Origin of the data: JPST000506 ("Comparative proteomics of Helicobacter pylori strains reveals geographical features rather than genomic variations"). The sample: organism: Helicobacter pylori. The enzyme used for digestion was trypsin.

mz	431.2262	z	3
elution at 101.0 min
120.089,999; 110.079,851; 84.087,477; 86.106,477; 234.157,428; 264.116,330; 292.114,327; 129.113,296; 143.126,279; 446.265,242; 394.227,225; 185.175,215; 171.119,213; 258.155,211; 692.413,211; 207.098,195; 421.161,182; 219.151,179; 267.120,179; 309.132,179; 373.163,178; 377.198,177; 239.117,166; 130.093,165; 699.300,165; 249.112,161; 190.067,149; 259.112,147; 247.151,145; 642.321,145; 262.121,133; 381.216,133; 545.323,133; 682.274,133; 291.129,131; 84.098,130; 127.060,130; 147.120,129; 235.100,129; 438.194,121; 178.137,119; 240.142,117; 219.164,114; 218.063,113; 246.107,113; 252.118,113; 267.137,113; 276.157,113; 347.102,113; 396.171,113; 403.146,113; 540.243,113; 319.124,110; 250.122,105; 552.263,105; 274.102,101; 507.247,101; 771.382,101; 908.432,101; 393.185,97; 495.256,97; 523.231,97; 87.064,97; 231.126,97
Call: VLGNHEFNFSK
Conf.: 0.90
Alternative assignments: none found
Formula: C59H86N16O17
Share of listed intensity explained: 6%
Measured neutral mass: 1290.657 Da
Order not shown by the fragments: V1-L2, G3-N4, F9-K11
Interpreted peaks:
* 381.216 = y3
* 495.256 = y4
* 540.243 = y9(2+)
* 642.321 = y5
* 771.382 = y6
* 908.432 = y7